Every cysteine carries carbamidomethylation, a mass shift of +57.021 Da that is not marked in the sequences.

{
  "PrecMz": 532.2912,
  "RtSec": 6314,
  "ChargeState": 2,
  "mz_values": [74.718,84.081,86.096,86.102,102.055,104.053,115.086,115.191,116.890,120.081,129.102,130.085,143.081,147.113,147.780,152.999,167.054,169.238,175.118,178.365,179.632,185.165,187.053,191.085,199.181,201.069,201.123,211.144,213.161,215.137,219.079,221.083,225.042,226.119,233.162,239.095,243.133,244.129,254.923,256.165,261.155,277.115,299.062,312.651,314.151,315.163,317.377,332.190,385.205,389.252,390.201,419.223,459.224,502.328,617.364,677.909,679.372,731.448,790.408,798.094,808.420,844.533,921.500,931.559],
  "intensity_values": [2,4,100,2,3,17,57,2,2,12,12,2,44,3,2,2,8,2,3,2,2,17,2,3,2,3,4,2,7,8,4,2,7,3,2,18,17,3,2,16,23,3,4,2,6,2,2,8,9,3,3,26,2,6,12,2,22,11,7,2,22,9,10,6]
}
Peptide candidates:
#1 [Carbamyl]-VIEFLSANK - 90%
Chemical formula: C48H78N12O15 | Precursor error: -2.9 ppm | Explained intensity: 69% | Bonds covered: 7 of 8 | Taxon: Saccharomyces cerevisiae | Precursor neutral mass: 1062.568 Da | Order not fixed by the main ion series: F4-L5
Fragment assignments: L/I immonium (86.096) | a1 (115.086) | b1 (143.081) | y4 (419.223) | y2 (261.155) | y6 (679.372) | y7 (808.420) | IE internal (243.133) | b2 (256.165) | y1-H2O (129.102) | F immonium (120.081) | y8 (921.500) | b3 (385.205) | IE-CO internal (215.137) | y3 (332.190) | y7-H2O (790.408) | LS internal (201.123) | K-NH3 immonium (84.081) | IEF internal (390.201) | E immonium (102.055) | y1 (147.113) | EF internal (277.115) | y2-NH3 (244.129) | y1-NH3 (130.085) | y3-NH3 (315.163)

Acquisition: The sample under study is from Saccharomyces cerevisiae. Sample details: strain: S288c (ATCC 204508); material: tryptic digest of whole cells with spiked-in protein digests; spike-in mixture: sample 1. Digestion was done with trypsin. Spectra from Q Exactive, fragmentation method HCD.